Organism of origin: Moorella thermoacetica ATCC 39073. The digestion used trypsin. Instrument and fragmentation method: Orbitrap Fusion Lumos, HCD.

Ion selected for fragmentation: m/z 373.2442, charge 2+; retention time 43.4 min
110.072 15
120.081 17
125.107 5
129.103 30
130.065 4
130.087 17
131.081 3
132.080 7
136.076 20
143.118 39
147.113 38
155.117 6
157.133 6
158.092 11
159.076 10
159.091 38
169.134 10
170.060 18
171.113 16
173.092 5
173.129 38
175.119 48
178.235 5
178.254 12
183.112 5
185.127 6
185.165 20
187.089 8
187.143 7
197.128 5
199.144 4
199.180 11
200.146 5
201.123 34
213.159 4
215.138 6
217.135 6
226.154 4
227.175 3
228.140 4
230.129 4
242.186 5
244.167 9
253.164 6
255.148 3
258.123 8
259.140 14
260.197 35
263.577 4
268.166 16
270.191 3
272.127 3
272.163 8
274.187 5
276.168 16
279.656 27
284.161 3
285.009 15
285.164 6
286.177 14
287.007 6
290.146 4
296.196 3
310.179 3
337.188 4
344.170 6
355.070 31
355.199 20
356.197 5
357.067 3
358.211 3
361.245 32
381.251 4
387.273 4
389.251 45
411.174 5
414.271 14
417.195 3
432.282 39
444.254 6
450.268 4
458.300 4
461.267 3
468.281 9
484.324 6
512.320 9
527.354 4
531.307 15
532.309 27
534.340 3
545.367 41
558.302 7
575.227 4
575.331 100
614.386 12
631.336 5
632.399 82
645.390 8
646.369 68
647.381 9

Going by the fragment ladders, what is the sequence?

The precursor appears at m/z 373.2442 with charge 2+; its neutral mass is 744.474 Da.

The y-ion series, read from the C-terminus, with a start of 19.018 (water plus a proton):
y1 147.113: +128.095 = K
y2 260.197: +113.084 = L/I
y3 361.245: +101.048 = T
y4 432.282: +71.037 = A
y5 545.367: +113.085 = L/I
y6 632.399: +87.032 = S
How far from the last y ion to MH+? 113.08 = L/I

The match is LSLATLK (calculated mass 744.475 Da). Telling L from I takes more than these masses.

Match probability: 0.99
Interpreted peaks: y_6 (632.40), y_5 (545.37), y_4 (432.28), a_2 (173.13), y_1 (147.11), y_2 (260.20), b_2 (201.12), y_3 (361.25), y_1-H2O (129.10), y_1-NH3 (130.09), int(LAT-H2O) (268.17), int(LAT) (286.18), y_4-H2O (414.27), y_6-H2O (614.39), b_5-H2O (468.28), int(SLA) (272.16), y_2-H2O (242.19), b_2-H2O (183.11), y_5-H2O (527.35), b_3-H2O (296.20)